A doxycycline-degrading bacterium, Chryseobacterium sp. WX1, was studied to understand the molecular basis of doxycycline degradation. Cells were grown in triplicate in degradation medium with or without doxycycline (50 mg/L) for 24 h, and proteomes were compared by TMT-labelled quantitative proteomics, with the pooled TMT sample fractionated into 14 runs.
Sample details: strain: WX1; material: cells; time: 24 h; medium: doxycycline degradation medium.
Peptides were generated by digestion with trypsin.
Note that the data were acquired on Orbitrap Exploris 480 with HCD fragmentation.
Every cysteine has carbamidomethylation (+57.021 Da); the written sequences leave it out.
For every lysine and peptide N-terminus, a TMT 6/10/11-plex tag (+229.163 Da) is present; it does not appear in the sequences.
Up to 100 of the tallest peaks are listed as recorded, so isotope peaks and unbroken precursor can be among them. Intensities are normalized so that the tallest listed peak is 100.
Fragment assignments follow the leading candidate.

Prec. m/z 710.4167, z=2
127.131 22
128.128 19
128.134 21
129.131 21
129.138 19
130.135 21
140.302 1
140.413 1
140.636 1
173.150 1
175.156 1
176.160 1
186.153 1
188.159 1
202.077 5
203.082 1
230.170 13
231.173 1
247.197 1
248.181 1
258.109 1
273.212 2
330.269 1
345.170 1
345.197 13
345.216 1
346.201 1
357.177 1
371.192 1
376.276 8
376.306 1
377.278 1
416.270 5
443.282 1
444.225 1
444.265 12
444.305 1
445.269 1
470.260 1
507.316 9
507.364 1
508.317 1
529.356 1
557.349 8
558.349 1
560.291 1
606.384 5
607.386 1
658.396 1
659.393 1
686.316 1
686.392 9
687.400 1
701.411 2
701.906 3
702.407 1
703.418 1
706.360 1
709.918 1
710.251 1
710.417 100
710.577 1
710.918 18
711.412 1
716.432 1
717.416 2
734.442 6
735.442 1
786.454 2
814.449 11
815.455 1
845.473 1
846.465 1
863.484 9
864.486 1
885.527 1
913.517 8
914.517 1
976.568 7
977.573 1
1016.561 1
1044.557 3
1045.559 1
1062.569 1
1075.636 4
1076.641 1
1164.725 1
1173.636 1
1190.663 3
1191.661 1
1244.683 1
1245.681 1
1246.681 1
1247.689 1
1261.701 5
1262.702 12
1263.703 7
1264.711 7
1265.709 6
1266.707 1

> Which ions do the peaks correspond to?
127.131 is reporter ion; 128.128 is reporter ion; 128.134 is reporter ion; 129.131 is reporter ion; 129.138 is reporter ion; 130.135 is reporter ion; 230.170 is tag ion; 231.173 is tag ion isotope; 258.109 is internal-EQ; 345.197 is b1; 346.201 is b1 isotope; 357.177 is internal-EQV; 371.192 is internal-IEQ; 376.276 is y1; 377.278 is y1 isotope; 416.270 is a2; 444.265 is b2; 445.269 is b2 isotope; 470.260 is internal-VIEQ; 507.316 is y2; 508.317 is y2 isotope; 529.356 is a3; 557.349 is b3; 558.349 is b3 isotope; 606.384 is y3; 607.386 is y3 isotope; 658.396 is a4; 659.393 is a4 isotope; 686.392 is b4; 687.400 is b4 isotope; 701.411 is prec-H2O²⁺; 701.906 is prec-NH3²⁺; 702.407 is prec-NH3²⁺ isotope; 710.417 is prec²⁺; 710.918 is prec²⁺ isotope; 716.432 is y4-H2O; 717.416 is y4-NH3; 734.442 is y4; 735.442 is y4 isotope; 786.454 is a5; 814.449 is b5; 815.455 is b5 isotope; 845.473 is y5-H2O; 846.465 is y5-NH3; 863.484 is y5; 864.486 is y5 isotope; 885.527 is a6; 913.517 is b6; 914.517 is b6 isotope; 976.568 is y6; 977.573 is y6 isotope; 1016.561 is a7; 1044.557 is b7; 1045.559 is b7 isotope; 1075.636 is y7; 1076.641 is y7 isotope

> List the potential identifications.
DVIEQVMK
P(correct): 99%
Close rivals: nothing close

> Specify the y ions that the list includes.
y1, y2, y3, y4, y5, y6 and y7.

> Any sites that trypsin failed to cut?
Missed sites: 0.

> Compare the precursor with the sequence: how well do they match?
Error in ppm: -1.4 (calculated m/z 710.4177).